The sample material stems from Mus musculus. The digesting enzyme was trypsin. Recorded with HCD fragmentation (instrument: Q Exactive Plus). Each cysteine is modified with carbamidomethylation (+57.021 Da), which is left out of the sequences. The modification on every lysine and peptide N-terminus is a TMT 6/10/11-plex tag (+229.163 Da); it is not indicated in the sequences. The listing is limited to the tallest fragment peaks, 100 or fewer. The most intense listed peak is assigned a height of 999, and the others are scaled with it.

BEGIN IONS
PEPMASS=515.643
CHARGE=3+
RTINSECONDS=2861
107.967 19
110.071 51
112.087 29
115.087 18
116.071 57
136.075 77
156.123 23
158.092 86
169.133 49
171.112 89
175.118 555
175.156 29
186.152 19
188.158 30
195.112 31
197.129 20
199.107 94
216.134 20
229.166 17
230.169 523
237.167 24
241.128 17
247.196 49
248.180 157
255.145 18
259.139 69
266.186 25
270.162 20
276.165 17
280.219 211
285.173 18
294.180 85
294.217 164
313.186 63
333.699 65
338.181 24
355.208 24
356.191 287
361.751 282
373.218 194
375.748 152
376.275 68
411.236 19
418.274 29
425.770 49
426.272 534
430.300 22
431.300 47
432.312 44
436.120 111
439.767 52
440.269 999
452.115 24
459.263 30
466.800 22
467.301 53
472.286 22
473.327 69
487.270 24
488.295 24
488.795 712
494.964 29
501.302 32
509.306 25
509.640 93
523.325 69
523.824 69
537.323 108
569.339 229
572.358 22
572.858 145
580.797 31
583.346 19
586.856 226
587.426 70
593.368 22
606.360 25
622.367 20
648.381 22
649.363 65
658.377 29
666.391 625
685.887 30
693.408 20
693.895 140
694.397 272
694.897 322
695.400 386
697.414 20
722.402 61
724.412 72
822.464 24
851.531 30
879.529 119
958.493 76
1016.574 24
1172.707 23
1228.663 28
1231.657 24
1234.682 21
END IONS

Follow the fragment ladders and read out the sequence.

The 3+ precursor ion, m/z 515.643, has neutral mass 1543.907 Da.

The y ions, taken from the C-terminus, build up from water plus a proton (19.018):
y1 175.118: +156.100 = R
y2 276.165: +101.047 = T
y3 373.218: +97.053 = P
y4 472.286: +99.068 = V
y5 569.339: +97.053 = P
y6 666.391: +97.052 = P
y8 958.493: +292.102 = a gap that may be E + Y (this step gives no order)
From the final y ion to the full peptide (MH+): 586.42 = K(+229.16) with the terminal +229.16

Series: b; read from: N-terminus; start: a proton (1.007):
b1 587.426: +586.419 = K(+229.16) with the terminal +229.16
b3 879.529: +292.103 = a gap that may be E + Y (this step gives no order)
b(n) 1172.707: +293.178 = a gap that may be H + R (this step gives no order)
Difference between MH+ less water and the last b ion: 354.20 = a gap that this step does not resolve

Sequence with mass gaps: K{292.103}PPVPTR.

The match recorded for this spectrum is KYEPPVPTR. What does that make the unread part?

The gap of 292.103 is YE, calculated 292.106.
The peptide's calculated mass is 1543.913 Da.

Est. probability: 0.99
Peak assignments:
112.087 imm. R-NH3
136.075 imm. Y
158.092 y1-NH3
169.133 internal PV-CO
171.112 internal PT-CO
175.118 y1
195.112 internal PP
197.129 internal PV
199.107 internal PT
230.169 tag ion
259.139 y2-NH3
276.165 y2
285.173 y5++
294.180 internal PPV
294.217 b1++
333.699 y6++
355.208 y3-H2O
356.191 y3-NH3
373.218 y3
375.748 b2++
440.269 b3++
472.286 y4
488.795 b4++
509.640 prec-H2O+++
537.323 b5++
569.339 y5
586.856 b6++
587.426 b1
648.381 y6-H2O
649.363 y6-NH3
666.391 y6
851.531 a3
879.529 b3
958.493 y8
1172.707 b6